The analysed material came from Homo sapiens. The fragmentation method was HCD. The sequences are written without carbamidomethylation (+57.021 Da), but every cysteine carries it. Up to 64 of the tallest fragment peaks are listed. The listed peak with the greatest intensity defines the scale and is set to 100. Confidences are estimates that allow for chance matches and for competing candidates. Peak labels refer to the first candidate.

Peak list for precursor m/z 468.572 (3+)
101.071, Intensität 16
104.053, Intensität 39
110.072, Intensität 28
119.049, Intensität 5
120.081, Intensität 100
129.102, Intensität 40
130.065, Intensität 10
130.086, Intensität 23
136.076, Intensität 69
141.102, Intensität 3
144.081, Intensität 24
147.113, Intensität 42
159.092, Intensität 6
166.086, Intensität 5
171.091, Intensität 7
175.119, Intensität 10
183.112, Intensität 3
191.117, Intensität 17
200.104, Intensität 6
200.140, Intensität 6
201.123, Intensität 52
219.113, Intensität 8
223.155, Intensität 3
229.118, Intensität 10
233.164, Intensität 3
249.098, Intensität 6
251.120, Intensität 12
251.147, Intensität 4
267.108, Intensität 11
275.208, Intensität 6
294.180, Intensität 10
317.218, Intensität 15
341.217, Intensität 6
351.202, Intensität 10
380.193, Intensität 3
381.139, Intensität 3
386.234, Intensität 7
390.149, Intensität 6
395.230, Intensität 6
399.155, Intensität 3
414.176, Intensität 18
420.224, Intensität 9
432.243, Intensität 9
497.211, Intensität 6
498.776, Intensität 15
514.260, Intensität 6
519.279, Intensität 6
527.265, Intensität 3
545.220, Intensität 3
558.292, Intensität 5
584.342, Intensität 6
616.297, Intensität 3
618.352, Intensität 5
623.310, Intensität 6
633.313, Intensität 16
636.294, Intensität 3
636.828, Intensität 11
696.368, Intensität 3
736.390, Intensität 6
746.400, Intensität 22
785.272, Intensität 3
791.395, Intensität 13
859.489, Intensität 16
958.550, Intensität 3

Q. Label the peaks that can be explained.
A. [(147.113, "y1 +K"), (317.218, "y3 +GI"), (432.243, "y4 +N(deam)"), (519.279, "y5 +S"), (633.313, "y6 +N"), (746.400, "y7 +I"), (859.489, "y8 +L"), (498.776, "y9²⁺ +H"), (636.828, "y11²⁺ +FE"), (545.220, "b4"), (129.102, "y1-H2O"), (130.086, "y1-NH3"), (616.297, "y6-NH3"), (390.149, "b3-H2O"), (251.120, "a2"), (249.098, "int. EH-H2O"), (267.108, "int. EH"), (341.217, "int. LIN"), (380.193, "int. EHL"), (414.176, "int. FEH"), (104.053, "immonium M"), (110.072, "immonium H"), (120.081, "immonium F")]

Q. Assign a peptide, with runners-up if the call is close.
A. MFEHLINSN(deam)GIK (almost certain, 99%)

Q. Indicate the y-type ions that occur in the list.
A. y1, y3, y4, y5, y6, y7, y8, y9 and y11.

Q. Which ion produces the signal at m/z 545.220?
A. m/z 545.220 is identified as b4, representing the first 4 residues (MFEH), charge 1+.

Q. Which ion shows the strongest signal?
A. The signal at m/z 120.081 is annotated immonium F: the immonium ion of phenylalanine.

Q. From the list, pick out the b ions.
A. b4.